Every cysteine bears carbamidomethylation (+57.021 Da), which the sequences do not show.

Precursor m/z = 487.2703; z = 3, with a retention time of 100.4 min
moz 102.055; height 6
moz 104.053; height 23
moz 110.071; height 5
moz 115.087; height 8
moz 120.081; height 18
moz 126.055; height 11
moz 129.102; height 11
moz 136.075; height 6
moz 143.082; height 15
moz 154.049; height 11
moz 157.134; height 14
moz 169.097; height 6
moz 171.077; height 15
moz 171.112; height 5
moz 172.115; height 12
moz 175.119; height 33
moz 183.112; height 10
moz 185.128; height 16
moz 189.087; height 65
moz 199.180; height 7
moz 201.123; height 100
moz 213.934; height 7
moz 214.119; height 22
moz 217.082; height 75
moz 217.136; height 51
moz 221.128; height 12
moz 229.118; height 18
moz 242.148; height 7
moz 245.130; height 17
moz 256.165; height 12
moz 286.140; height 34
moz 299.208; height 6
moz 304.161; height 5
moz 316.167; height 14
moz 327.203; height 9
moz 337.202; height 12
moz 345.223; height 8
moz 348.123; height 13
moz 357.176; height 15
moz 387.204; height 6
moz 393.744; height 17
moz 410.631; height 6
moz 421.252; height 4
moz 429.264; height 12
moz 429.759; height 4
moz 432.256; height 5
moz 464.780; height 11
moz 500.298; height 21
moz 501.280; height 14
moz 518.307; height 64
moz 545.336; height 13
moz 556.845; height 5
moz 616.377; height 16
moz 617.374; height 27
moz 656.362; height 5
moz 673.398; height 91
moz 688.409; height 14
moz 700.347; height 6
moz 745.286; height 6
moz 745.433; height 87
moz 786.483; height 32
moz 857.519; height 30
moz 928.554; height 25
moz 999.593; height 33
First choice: SEMIAAALGALKER, very strong, 99%
PTMs: none
Error: +1.8 ppm
Explained intensity: 57%
Bond coverage: 12 of 13
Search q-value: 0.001
Ions assigned:
immonium E 102.06
immonium M 104.05
int. AA-CO 115.09
int. AA 143.08
int. IA-CO 157.13
int. LG 171.11
y1 175.12
int. IA 185.13
a2 189.09
int. AAA 214.12
b2 217.08
int. MI-CO 217.14
int. ALG 242.15
int. MI 245.13
int. IAA 256.17
y2 304.16
int. MIA 316.17
int. IAAA 327.20
y6++ 337.20
b3 348.12
int. MIAA 387.20
y7++ 393.74
y8++ 429.26
y3 432.26
y9++ 464.78
y10++ 500.30
y4 545.34
y11++ 556.85
y5 616.38
y6 673.40
y7 786.48
y8 857.52
y9 928.55
y10 999.59

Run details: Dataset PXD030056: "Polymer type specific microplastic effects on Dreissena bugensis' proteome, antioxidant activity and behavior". Taxonomy: Dreissena rostriformis bugensis. The sample: material: digestive gland. Enzyme used for proteolysis: trypsin. The spectra were recorded on Q Exactive HF-X.